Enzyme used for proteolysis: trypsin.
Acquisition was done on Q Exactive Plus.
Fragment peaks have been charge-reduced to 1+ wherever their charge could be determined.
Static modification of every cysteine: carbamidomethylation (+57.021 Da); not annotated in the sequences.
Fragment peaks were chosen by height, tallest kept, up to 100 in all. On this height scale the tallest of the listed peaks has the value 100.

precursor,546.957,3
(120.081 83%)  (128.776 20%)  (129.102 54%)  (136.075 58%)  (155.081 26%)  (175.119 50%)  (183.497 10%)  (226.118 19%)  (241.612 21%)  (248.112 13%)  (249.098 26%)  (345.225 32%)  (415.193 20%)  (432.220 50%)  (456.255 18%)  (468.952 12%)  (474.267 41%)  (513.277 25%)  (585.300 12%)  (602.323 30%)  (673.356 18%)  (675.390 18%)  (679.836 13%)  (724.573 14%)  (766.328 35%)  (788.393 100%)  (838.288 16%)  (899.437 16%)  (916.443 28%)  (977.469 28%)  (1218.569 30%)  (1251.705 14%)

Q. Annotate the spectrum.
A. 175.12 (y1 +R), 345.23 (y3 +AV), 474.27 (y4 +E), 602.32 (y5 +Q), 673.36 (y6 +A), 788.39 (y7 +D), 916.44 (y8 +Q), 456.26 (b4), 513.28 (b5 +G), 585.30 (y5-NH3), 899.44 (y8-NH3), 226.12 (b2-NH3), 155.08 (int(GP))

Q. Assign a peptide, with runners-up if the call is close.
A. NKNVGPLQDAQEAVR
Reliability: 99%

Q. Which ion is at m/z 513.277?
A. Ion b5 is the peak at m/z 513.277: the first 5 residues (NKNVG), charge 1+.